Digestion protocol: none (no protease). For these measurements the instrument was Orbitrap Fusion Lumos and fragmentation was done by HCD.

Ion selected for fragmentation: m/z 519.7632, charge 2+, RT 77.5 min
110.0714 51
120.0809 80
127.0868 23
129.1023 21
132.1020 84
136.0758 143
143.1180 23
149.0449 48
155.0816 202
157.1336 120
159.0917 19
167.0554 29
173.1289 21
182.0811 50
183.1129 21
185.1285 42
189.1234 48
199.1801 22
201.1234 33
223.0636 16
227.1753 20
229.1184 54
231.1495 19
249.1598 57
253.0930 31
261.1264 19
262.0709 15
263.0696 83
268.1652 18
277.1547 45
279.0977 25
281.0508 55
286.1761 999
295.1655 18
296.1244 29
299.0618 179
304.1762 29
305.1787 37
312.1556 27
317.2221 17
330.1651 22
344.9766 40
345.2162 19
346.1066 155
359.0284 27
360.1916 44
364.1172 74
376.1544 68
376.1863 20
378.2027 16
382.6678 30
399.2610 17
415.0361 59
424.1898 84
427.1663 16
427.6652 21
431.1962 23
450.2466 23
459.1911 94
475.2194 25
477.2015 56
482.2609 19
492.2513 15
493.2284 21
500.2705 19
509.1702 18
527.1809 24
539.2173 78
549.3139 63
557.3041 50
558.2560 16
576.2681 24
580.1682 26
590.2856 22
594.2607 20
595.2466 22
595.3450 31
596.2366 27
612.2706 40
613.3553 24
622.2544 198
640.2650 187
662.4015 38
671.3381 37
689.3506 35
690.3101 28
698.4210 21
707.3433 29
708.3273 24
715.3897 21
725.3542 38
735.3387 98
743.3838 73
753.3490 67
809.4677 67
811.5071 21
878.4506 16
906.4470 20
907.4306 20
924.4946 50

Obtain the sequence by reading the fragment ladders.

The precursor is at m/z 519.7632, its charge is 2+, and its neutral mass is 1037.512 Da.

The y ions, taken from the C-terminus, build up from water plus a proton (19.018):
y1 132.1020: +113.0842 = L/I
y2 189.1234: +57.0214 = G
y3 286.1761: +97.0527 = P
y4 399.2610: +113.0849 = L/I
MH+ minus the last y ion: 639.26 = a stretch of undetermined residues

Stepping through the b ions from the N-terminus, beginning from a proton (1.007):
b2 277.1547: +276.1474 = a mass that would fit L/I + Y
b3 424.1898: +147.0351 = M(+15.99)
b4 539.2173: +115.0275 = D
b5 640.2650: +101.0477 = T
b6 753.3490: +113.0840 = L/I
b8 907.4306: +154.0816 = a mass that would fit G + P
How far from the last b ion to MH+ minus water? 113.08 = L/I

Combined: {276.1474}M(ox)DTLPGL. These steps give only the mass of each gap. Each L may be isoleucine.

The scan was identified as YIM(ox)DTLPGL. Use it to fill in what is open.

YI accounts for the 276.1474 gap (calc. 276.147).
The whole peptide comes to 1037.510 Da, against 1037.512 measured.

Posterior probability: 99%
Peak assignments: 132.1020 y1 | 136.0758 imm Y | 189.1234 y2 | 249.1598 a2 | 268.1652 y3-H2O | 277.1547 b2 | 286.1761 y3 | 312.1556 int(DTL-H2O) | 330.1651 int(DTL) | 346.1066 int(M(ox)DT-H2O) | 360.1916 b3-CH4SO | 364.1172 int(M(ox)DT) | 376.1544 int(IM(ox)D) | 399.2610 y4 | 424.1898 b3 | 475.2194 b4-CH4SO | 477.2015 int(IM(ox)DT) | 539.2173 b4 | 576.2681 b5-CH4SO | 612.2706 a5 | 622.2544 b5-H2O | 640.2650 b5 | 689.3506 b6-CH4SO | 725.3542 a6 | 735.3387 b6-H2O | 753.3490 b6 | 907.4306 b8
Probable second peptide in the scan: IDFLVQRF (2+), giving 229.1184 b2 | 376.1863 b3 | 450.2466 y3 | 549.3139 y4 | 662.4015 y5 | 809.4677 y6 | 924.4946 y7